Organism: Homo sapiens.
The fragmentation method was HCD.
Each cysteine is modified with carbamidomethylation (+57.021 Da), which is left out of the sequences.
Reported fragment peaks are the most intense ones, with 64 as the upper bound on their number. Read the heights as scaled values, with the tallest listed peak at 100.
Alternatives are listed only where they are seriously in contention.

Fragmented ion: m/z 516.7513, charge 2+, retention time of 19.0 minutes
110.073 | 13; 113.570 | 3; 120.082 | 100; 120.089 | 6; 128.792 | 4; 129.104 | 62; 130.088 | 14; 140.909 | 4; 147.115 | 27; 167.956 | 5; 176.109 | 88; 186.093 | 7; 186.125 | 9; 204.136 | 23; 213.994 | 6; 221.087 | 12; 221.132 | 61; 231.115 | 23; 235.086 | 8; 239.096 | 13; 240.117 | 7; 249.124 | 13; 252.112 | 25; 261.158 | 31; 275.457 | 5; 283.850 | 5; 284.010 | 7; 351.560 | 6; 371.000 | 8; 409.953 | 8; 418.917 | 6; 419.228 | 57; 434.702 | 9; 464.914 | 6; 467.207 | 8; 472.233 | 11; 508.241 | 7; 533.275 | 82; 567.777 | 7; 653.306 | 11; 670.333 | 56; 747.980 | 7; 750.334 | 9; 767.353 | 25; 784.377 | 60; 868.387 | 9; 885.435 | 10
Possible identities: {"FTNHNGTGGK": "99%"}
Modifications: none
Stretches of unproven order: G6-T7
Fragment assignments: 147.115 -> y1 | 204.136 -> y2 | 261.158 -> y3 | 419.228 -> y5 | 533.275 -> y6 | 670.333 -> y7 | 784.377 -> y8 | 885.435 -> y9 | 249.124 -> b2 | 129.104 -> y1-H2O | 130.088 -> y1-NH3 | 186.125 -> y2-H2O | 653.306 -> y7-NH3 | 767.353 -> y8-NH3 | 434.702 -> y9-NH3²⁺ | 231.115 -> b2-H2O | 221.132 -> a2 | 508.241 -> prec-NH3²⁺ | 252.112 -> int(NH) | 467.207 -> int(TNHN) | 110.073 -> immonium H | 120.082 -> immonium F